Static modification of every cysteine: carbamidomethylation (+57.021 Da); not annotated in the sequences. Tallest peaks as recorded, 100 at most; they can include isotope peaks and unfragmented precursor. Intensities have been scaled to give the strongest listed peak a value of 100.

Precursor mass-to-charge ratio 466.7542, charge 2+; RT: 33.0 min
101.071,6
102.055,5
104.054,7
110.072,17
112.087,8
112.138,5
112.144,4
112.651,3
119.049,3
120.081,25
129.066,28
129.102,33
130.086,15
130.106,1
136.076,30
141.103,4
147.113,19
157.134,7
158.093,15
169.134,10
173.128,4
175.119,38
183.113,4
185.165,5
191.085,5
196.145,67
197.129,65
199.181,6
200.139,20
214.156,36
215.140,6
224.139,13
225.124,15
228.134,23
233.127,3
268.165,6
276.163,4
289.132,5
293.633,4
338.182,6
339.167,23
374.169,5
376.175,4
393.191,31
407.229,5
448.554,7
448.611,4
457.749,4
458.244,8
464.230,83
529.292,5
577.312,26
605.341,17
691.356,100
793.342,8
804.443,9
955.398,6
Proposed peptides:
  QINIASMR (confidence 99%)
Modifications: none | Formula: C38H69N13O12S | Calculated monoisotopic mass: 931.4909 Da | Matched intensity: 51% | Cleavages seen: 6 of 7 | Source protein: Putative phosphate acyltransferase (plsC, S6A200) | Order not shown by the fragments: S6-M7
Peak assignments:
y6: 691.356
y4: 464.230
y1: 175.119
a2: 214.156
y3: 393.191
y5: 577.312
b3-NH3: 339.167
IN internal: 228.134
IN-CO internal: 200.139
b2-NH3: 225.124
y1-NH3: 158.093
b2-H2O: 224.139
y7: 804.443
precursor-NH3++: 458.244
imm. R-NH3: 112.087
imm. M: 104.054
b3-H2O: 338.182
a1: 101.071
y2-NH3: 289.132
precursor-H2O++: 457.749

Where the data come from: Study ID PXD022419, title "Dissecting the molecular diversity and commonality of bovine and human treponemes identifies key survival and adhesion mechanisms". Sample conditions: organism: Treponema pedis; material: cell pellet. Proteins were digested with trypsin. The instrument was Q Exactive.